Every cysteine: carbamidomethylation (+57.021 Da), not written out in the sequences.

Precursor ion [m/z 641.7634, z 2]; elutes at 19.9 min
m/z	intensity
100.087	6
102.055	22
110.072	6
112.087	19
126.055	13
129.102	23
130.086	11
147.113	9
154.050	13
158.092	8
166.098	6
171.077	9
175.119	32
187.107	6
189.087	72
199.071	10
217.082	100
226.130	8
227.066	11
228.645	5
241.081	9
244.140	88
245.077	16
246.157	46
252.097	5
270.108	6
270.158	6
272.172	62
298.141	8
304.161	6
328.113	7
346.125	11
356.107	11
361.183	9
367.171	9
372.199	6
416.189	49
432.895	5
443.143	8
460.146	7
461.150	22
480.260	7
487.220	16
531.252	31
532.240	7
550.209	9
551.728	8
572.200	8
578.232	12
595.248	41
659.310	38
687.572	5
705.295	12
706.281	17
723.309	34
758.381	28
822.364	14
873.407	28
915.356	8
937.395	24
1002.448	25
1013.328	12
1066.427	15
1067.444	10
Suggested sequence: SEEDVQSM[Oxidation]DAR (confident, 99%)
Mods: oxidation on M8
Chemical formula: C48H79N15O24S
Calculated monoisotopic mass: 1281.5143 Da
Mass error: -1.6 ppm
Explained intensity: 59%
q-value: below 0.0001
From protein: E3 ubiquitin-protein ligase CHFR (CHFR, Q96EP1)
Species: Homo sapiens
Observed mass: 1281.512 Da
Ions assigned:
217.08  b2
189.09  a2
246.16  y2
595.25  y5
659.31  y6-CH4SO
723.31  y6
175.12  y1
531.25  y5-CH4SO
758.38  y7-CH4SO
873.41  y8-CH4SO
1002.45  y9-CH4SO
937.40  y8
461.15  b4
102.06  imm E
112.09  imm R-NH3
706.28  y6-NH3
245.08  internal ED
1066.43  y9
822.36  y7
705.30  y6-H2O
578.23  y5-NH3
346.13  b3
227.07  internal ED-H2O
199.07  b2-H2O
361.18  y3
443.14  b4-H2O
158.09  y1-NH3
328.11  b3-H2O

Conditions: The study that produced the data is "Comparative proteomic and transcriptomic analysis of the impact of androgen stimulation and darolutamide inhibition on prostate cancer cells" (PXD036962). Biological source: Homo sapiens. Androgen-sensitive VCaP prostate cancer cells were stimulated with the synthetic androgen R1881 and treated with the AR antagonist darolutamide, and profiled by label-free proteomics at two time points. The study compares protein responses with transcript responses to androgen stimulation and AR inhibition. Experimental condition: strain: VCaP; material: prostate cancer cell line. For digestion, trypsin was used. Acquisition details: instrument Q Exactive Plus, fragmentation HCD.